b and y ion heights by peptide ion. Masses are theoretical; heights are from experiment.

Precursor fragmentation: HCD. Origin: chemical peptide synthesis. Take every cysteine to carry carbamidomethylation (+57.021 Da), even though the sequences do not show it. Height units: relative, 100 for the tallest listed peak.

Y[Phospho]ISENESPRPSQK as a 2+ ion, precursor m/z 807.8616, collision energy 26
147.1128,7.0 <y1>
275.1714,1.0 <y2>
357.1210,13.0 <b2>
444.1530,7.0 <b3>
459.2562,24.0 <y4>
521.7675,5.0 <y9(2+)>
573.1956,3.0 <b4>
586.2888,10.0 <y10(2+)>
615.3573,3.0 <y5>
629.8047,100.0 <y11(2+)>
686.3468,8.0 <y12(2+)>
687.2385,4.0 <b5>
712.4100,26.0 <y6>
734.8088,1.0 <b12(2+)>
816.2811,16.0 <b6>
903.3132,6.0 <b7>
928.4847,9.0 <y8>
1042.5276,17.0 <y9>
1156.4670,20.0 <b9>
1171.5702,6.0 <y10>
1258.6022,11.0 <y11>
1468.6105,4.0 <b12>

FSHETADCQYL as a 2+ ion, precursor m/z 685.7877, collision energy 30
132.1019,24.0 <y1>
295.1652,100.0 <y2>
372.1666,23.0 <b3>
394.6641,23.0 <b7(2+)>
474.6794,31.0 <b8(2+)>
501.2092,27.0 <b4>
538.7087,19.0 <b9(2+)>
602.2569,20.0 <b5>
620.2404,9.0 <b10(2+)>
673.2940,28.0 <b6>
788.3210,72.0 <b7>
948.3516,39.0 <b8>
1076.4102,94.0 <b9>
1239.4735,11.0 <b10>

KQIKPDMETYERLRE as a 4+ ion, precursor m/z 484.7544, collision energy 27
148.0604,33.3 <y1>
355.7134,16.7 <b6(2+)>
480.2259,83.4 <y11(3+)>
483.7538,50.0 <y7(2+)>
548.2751,33.3 <y8(2+)>
560.6189,16.7 <y13(3+)>
603.3051,83.4 <y14(3+)>
613.7953,83.4 <y9(2+)>
671.3088,33.3 <y10(2+)>
719.8352,100.0 <y11(2+)>

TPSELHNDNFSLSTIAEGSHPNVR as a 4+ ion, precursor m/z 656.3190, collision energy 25
199.1077,10.3 <b2>
333.1663,2.6 <b6(2+)>
383.7014,5.1 <y7(2+)>
390.1878,5.1 <b7(2+)>
447.7012,7.7 <b8(2+)>
448.2227,5.1 <y8(2+)>
460.9125,2.6 <y13(3+)>
483.7412,25.6 <y9(2+)>
485.2831,15.4 <y4>
504.7227,20.5 <b9(2+)>
540.2833,20.5 <y10(2+)>
578.2569,25.6 <b10(2+)>
590.8071,28.2 <y11(2+)>
621.7729,17.9 <b11(2+)>
622.3420,5.1 <y5>
634.3231,100.0 <y12(2+)>
665.3253,2.6 <b6>
678.3149,7.7 <b12(2+)>
690.8651,43.6 <y13(2+)>
709.3740,2.6 <y6>
713.3310,2.6 <b20(3+)>
721.8309,2.6 <b13(2+)>
734.3812,64.1 <y14(2+)>
766.3954,7.7 <y7>
779.7121,2.6 <y21(3+)>
807.9153,12.8 <y15(2+)>
808.7228,30.8 <y22(3+)>
841.0737,15.4 <y23(3+)>
864.9368,2.6 <y16(2+)>
895.4380,5.1 <y8>
922.4503,5.1 <y17(2+)>
966.4752,10.3 <y9>
979.4717,2.6 <y18(2+)>
1008.4381,7.7 <b9>
1155.5065,7.7 <b10>
1242.5386,5.1 <b11>

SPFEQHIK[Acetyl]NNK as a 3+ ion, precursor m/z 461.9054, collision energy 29
147.1128,10.5 <y1>
185.0921,17.4 <b2>
261.1557,7.0 <y2>
329.6978,3.5 <y5(2+)>
332.1605,2.3 <b3>
363.6639,2.3 <b6(2+)>
375.1987,9.3 <y3>
398.2272,10.5 <y6(2+)>
526.7778,22.1 <y8(2+)>
545.3042,33.7 <y4>
600.3120,100.0 <y9(2+)>
648.8384,20.9 <y10(2+)>
658.3882,19.8 <y5>
726.3206,2.3 <b6>
795.4471,15.1 <y6>
923.5057,4.7 <y7>
1052.5483,1.2 <y8>

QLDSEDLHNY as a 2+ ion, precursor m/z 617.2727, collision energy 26
242.1499,28.0 <b2>
296.1241,25.0 <y2>
357.1768,14.0 <b3>
433.1830,35.0 <y3>
496.7014,16.0 <y8(2+)>
546.2671,23.0 <y4>
661.2940,53.0 <y5>
790.3366,33.0 <y6>
877.3687,46.0 <y7>
992.3956,100.0 <y8>

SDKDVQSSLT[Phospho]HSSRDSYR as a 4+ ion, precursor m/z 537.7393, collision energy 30
175.1190,20.0 <y1>
203.0663,23.0 <b2>
331.1612,5.0 <b3>
336.4933,19.0 <y8(3+)>
337.1612,12.0 <b6(2+)>
338.1823,7.0 <y2>
392.1908,7.0 <y6(2+)>
425.2143,38.0 <y3>
435.7068,47.0 <y7(2+)>
446.1881,45.0 <b4>
492.5473,7.0 <y12(3+)>
504.2363,100.0 <y8(2+)>
540.2413,6.0 <y4>
545.2566,58.0 <b5>
649.2970,7.0 <y16(3+)>
673.3151,11.0 <b6>
694.8013,13.0 <y11(2+)>
738.3174,32.0 <y12(2+)>
847.3792,10.0 <b8>

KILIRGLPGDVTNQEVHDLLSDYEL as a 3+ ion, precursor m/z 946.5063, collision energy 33
132.1019,31.2 <y1>
242.1863,6.2 <b2>
261.1445,12.5 <y2>
397.7842,3.8 <b7(2+)>
424.2078,6.2 <y3>
468.3544,3.8 <b4>
532.3348,38.7 <b10(2+)>
581.8690,20.0 <b11(2+)>
624.4556,10.0 <b5>
632.3928,8.8 <b12(2+)>
689.4142,5.0 <b13(2+)>
753.4435,12.5 <b14(2+)>
794.5611,53.8 <b7>
817.9648,20.0 <b15(2+)>
867.4991,15.0 <b16(2+)>
936.0285,23.8 <b17(2+)>
993.5420,100.0 <b18(2+)>
1050.0840,63.8 <b19(2+)>
1063.6622,52.5 <b10>
1106.6261,32.5 <b20(2+)>
1150.1421,5.0 <b21(2+)>
1162.7307,8.8 <b11>
1207.6555,73.7 <b22(2+)>
1263.7783,5.0 <b12>
1289.1873,12.5 <b23(2+)>
1353.7085,6.2 <b24(2+)>

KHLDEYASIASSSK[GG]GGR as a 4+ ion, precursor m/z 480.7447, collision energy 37
127.0866,2.0 <b3(3+)>
175.1190,13.0 <y1>
232.1404,5.0 <y2>
247.6397,5.0 <b4(2+)>
266.1612,18.0 <b2>
289.1619,71.0 <y3>
309.6695,7.0 <y5(2+)>
312.1610,6.0 <b5(2+)>
353.1855,13.0 <y6(2+)>
379.2452,10.0 <b3>
393.6927,7.0 <b6(2+)>
396.7016,9.0 <y7(2+)>
429.2112,8.0 <b7(2+)>
432.2201,8.0 <y8(2+)>
472.7273,4.0 <b8(2+)>
494.2722,13.0 <b4>
531.2997,27.0 <y4>
618.3318,50.0 <y5>
623.3148,29.0 <b5>
649.3284,7.0 <y12(2+)>
705.3638,60.0 <y6>
786.3781,23.0 <b6>
792.3959,85.0 <y7>
857.4152,11.0 <b7>
863.4330,100.0 <y8>
944.4472,21.0 <b8>
976.5170,4.0 <y9>
1063.5491,3.0 <y10>

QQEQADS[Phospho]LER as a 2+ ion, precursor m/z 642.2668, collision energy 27
175.1190,43.0 <y1>
257.1244,33.0 <b2>
304.1616,29.0 <y2>
385.6577,5.0 <y6(2+)>
386.1670,29.0 <b3>
417.2456,19.0 <y3>
449.6870,15.0 <y7(2+)>
514.2083,16.0 <y8(2+)>
585.2627,22.0 <b5>
699.2709,41.0 <y5>
770.3080,100.0 <y6>
898.3666,8.0 <y7>
1027.4092,46.0 <y8>

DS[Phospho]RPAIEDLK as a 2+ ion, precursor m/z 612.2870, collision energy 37
147.1128,82.0 <y1>
260.1969,100.0 <y2>
375.2238,10.0 <y3>
393.2238,1.0 <y7(2+)>
504.2664,6.0 <y4>
617.3505,3.0 <y5>
688.3876,2.0 <y6>
785.4404,17.0 <y7>

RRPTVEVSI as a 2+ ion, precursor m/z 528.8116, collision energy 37
132.1019,14.0 <y1>
219.1339,32.0 <y2>
256.1586,4.0 <b4(2+)>
305.6928,5.0 <b5(2+)>
313.2095,6.0 <b2>
370.2141,100.0 <b6(2+)>
419.7483,16.0 <b7(2+)>
450.7611,2.0 <y8(2+)>
463.2643,19.0 <b8(2+)>
511.3099,1.0 <b4>
610.3784,2.0 <b5>
739.4210,14.0 <b6>
744.4138,1.0 <y7>
838.4894,4.0 <b7>
900.5149,2.0 <y8>

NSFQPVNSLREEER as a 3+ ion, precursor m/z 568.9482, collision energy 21
202.0822,13.0 <b2>
304.1616,1.0 <y2>
349.1506,13.0 <b3>
477.2092,7.0 <b4>
516.7571,2.0 <y8(2+)>
566.2913,2.0 <y9(2+)>
614.8177,100.0 <y10(2+)>
678.8469,46.0 <y11(2+)>
752.3812,48.0 <y12(2+)>
795.8972,6.0 <y13(2+)>